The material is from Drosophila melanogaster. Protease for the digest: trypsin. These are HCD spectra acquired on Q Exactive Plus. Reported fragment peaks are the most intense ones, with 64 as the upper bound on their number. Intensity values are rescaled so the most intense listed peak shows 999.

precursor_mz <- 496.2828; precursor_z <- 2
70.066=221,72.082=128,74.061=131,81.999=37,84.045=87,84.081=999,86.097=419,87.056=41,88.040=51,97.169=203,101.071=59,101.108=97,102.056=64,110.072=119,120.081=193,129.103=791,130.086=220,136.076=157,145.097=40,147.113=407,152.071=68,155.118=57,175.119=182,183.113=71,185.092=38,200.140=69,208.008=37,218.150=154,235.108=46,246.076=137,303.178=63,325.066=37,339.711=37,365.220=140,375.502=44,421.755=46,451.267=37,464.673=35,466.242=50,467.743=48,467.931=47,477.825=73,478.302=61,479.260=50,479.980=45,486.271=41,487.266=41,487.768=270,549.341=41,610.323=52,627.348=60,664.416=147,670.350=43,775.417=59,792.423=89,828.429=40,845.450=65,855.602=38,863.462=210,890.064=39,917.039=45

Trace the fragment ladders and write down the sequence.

The precursor's neutral mass is 990.551 Da, given m/z 496.2828 and charge 2+.

From the C-terminus, the y series, with water plus one proton (19.018) as its origin:
y1 147.113: +128.095 = K
y2 218.150: +71.037 = A
y3 365.220: +147.070 = F
y4 478.302: +113.082 = L/I
y5 549.341: +71.039 = A
y7 792.423: +243.082 = a gap that could be D + Q, or E + N, or G + W
y8 863.462: +71.039 = A
From the end of the y ladder to the whole peptide (MH+): 128.10 = K

The b ions, taken from the N-terminus, build up from a proton (1.007):
b2 200.140: +199.133 = a gap that could be A + K
b? 627.348: +427.208 = an open gap
b? 845.450: +218.102 = a gap that could be A + F
Gap between the last b ion and the whole peptide (MH+, less water): 128.10 = K

Sequence with mass gaps: KA[gap 243.082]ALFAK. L stands for leucine or isoleucine, which have the same mass.

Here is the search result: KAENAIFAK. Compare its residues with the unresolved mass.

243.082 = EN (calculated 243.086)
Whole peptide: calculated 990.550 Da, measured 990.551.

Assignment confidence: firm, 99%
Identified fragments:
84.045  E-H2O immonium
84.081  K-NH3 immonium
86.097  L/I immonium
87.056  N immonium
101.108  a1
102.056  E immonium
120.081  F immonium
129.103  y1-H2O
130.086  y1-NH3
147.113  y1
183.113  b2-NH3
200.140  b2
218.150  y2
365.220  y3
478.302  y4
487.768  precursor-NH3^2
549.341  y5
610.323  b6-NH3
627.348  b6
792.423  y7
828.429  b8-NH3
845.450  b8
863.462  y8